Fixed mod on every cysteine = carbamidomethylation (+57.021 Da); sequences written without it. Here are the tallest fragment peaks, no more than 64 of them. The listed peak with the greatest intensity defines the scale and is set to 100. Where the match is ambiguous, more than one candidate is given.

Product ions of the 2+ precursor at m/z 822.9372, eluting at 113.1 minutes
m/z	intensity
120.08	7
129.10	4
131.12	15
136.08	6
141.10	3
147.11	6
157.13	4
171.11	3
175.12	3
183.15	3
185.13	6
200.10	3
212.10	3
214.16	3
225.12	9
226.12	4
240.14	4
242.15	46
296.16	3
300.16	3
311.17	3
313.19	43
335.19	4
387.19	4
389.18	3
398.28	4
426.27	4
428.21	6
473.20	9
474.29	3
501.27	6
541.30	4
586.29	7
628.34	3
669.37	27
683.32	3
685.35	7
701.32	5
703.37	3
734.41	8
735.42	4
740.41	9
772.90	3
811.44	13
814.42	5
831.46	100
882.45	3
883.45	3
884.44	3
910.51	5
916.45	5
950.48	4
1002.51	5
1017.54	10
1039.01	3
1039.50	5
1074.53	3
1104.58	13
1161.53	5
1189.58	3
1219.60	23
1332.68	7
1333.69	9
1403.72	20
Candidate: LQAIDSWPPYDIVK
Estimated probability: 0.99
PTMs: none
Monoisotopic mass: 1643.8559 Da
Precursor error: +2.4 ppm
Explained intensity: 69%
Bond coverage: 9 of 13
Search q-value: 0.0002
Neutral mass: 1643.860 Da
Peak labels: 129.10 [y1-H2O], 136.08 [immonium Y], 147.11 [y1], 157.13 [int. AI-CO], 185.13 [int. AI], 200.10 [int. QA], 214.16 [a2], 225.12 [b2-NH3], 242.15 [b2], 296.16 [b3-NH3], 300.16 [int. AID], 313.19 [b3], 387.19 [int. AIDS], 398.28 [a4], 426.27 [b4], 428.21 [int. QAID], 473.20 [int. PPYD], 474.29 [y4], 541.30 [b5], 586.29 [int. PPYDI], 628.34 [b6], 685.35 [int. PPYDIV], 734.41 [y6], 814.42 [b7], 831.46 [y7], 1017.54 [y8], 1104.58 [y9], 1219.60 [y10], 1332.68 [y11], 1333.69 [y11 isotope], 1403.72 [y12]

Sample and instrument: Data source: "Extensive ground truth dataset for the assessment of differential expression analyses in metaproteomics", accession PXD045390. Proteins were proteolysed with trypsin. Spectra from Orbitrap Exploris 480, fragmentation method HCD.